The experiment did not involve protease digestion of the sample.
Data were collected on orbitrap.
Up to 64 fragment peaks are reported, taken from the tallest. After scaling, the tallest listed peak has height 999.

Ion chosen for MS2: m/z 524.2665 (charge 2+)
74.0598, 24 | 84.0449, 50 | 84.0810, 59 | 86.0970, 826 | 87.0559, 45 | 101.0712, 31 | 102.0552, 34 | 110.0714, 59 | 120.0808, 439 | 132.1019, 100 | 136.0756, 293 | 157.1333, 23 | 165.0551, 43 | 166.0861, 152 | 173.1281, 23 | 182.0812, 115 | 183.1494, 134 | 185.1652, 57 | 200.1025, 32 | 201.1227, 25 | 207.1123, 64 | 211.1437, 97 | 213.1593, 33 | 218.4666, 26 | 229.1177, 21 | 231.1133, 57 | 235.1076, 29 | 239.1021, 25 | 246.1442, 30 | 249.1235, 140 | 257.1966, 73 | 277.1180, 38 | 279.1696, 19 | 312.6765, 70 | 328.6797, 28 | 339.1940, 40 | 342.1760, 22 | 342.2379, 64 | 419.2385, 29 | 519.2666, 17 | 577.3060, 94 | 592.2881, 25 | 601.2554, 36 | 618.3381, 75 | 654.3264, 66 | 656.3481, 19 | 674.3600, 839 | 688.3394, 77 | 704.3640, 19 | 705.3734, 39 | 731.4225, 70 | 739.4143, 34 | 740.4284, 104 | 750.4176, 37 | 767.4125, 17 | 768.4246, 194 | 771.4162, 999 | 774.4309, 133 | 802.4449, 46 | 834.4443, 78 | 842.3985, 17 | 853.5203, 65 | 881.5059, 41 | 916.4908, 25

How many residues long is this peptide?
9 amino acid residues.

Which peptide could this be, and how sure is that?
1) EFPPGTPRF (high, 99%)

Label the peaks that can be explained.
74.0598: immonium T, 84.0449: immonium E-H2O, 102.0552: a1, 120.0808: immonium F, 166.0861: y1, 249.1235: a2, 277.1180: b2, 328.6797: y6-H2O²⁺, 419.2385: y3, 577.3060: y5, 656.3481: y6-H2O, 674.3600: y6, 771.4162: y7

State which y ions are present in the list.
y1, y3, y5, y6 and y7.